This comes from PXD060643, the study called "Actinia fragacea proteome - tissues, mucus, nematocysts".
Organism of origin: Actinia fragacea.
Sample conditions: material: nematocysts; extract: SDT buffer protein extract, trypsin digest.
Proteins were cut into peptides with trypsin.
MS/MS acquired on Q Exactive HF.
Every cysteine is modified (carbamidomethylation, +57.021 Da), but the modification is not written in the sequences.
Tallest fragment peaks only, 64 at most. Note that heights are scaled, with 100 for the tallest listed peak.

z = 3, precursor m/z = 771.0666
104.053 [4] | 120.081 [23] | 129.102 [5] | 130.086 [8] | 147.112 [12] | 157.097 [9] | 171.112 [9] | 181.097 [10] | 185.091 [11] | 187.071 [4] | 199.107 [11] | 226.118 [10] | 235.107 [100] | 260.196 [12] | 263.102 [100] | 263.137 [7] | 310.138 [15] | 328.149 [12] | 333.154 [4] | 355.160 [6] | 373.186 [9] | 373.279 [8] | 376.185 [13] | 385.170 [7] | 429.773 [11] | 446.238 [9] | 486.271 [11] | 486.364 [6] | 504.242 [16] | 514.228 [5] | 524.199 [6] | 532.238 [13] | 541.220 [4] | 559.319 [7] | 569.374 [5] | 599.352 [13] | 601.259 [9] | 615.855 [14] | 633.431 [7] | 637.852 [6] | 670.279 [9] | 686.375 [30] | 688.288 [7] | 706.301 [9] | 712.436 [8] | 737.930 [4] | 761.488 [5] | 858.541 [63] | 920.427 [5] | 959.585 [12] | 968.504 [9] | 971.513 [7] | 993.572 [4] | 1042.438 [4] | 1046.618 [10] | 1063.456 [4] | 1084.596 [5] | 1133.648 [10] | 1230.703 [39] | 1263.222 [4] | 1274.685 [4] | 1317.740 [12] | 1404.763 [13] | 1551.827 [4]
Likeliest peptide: DFIPTEGFSSPSSTPQFLLLK
Match confidence: 0.99
Also possible: nothing close
Modifications: none
Monoisotopic mass: 2310.1784 Da
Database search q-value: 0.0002
Protein match: Leucine-rich PPR motif-containing protein, mitochondrial-like (LOC116300072, A0A6P8IET1)
Residues: 370-390
Precursor neutral mass: 2310.178 Da
Peak labels:
263.102,b(2)
235.107,a(2)
858.541,y(7)
1230.703,y(11)
120.081,F immonium
310.138,internal PTE-H2O
615.855,y(11)++
1404.763,y(13)
376.185,b(3)
532.238,internal PTEGF
599.352,internal PQFLL
1317.740,y(12)
260.196,y(2)
328.149,internal PTE
147.112,y(1)
959.585,y(8)
199.107,internal PT
429.773,y(7)++
486.271,internal PQFL
185.091,internal SP
1046.618,y(9)
1133.648,y(10)
226.118,internal PQ
181.097,internal PT-H2O
171.112,internal PT-CO
968.504,y(18)++
157.097,internal SP-CO
373.186,internal PQF
373.279,y(3)
130.086,y(1)-NH3
712.436,internal PQFLLL
633.431,y(5)
385.170,internal PTEG
486.364,y(4)
761.488,y(6)
129.102,y(1)-H2O
187.071,internal EG
1551.827,y(14)